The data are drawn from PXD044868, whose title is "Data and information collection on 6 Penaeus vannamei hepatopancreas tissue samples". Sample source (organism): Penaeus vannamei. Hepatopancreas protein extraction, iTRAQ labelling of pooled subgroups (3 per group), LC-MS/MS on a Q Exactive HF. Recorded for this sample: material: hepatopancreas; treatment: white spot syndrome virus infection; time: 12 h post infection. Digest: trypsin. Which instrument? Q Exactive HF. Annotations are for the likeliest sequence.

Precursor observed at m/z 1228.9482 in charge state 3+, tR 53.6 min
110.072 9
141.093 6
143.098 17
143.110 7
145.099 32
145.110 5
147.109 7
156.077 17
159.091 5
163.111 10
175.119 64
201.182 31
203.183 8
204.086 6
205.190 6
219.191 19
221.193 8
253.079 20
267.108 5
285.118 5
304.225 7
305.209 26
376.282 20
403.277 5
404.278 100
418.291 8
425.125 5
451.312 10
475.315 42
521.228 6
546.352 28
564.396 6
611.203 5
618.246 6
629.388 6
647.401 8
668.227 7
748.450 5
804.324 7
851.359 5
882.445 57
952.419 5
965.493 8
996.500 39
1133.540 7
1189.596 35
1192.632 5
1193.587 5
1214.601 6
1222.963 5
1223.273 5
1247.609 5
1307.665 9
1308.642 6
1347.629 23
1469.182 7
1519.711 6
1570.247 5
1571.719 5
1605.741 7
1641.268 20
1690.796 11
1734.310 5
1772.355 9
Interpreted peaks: {"175.119": "y1", "305.209": "intact tag", "376.282": "a1", "404.278": "b1", "475.315": "b2", "521.228": "y5", "546.352": "b3", "629.388": "b4-H2O", "647.401": "b4", "748.450": "b5", "851.359": "y8", "882.445": "y17²⁺", "952.419": "y9", "965.493": "b7", "996.500": "y19²⁺", "1189.596": "y23²⁺", "1192.632": "b9", "1222.963": "precursor-H2O³⁺", "1223.273": "precursor-NH3³⁺", "1307.665": "b10", "1347.629": "y14", "1469.182": "y28²⁺", "1519.711": "y29²⁺", "1570.247": "y30²⁺", "1605.741": "y31²⁺", "1641.268": "y32²⁺"}
What it could be:
1) [iTRAQ8plex]-VAATTGC[Carbamidomethyl]VQDLGTDLDFIRPGGAITGLC[Carbamidomethyl]SGSDR	90%
Monoisotopic mass: 3683.8190 Da; Share of listed intensity explained: 61%; Bond coverage: 15 of 32; Organism: Penaeus vannamei; Specificity: one end was not made by the enzyme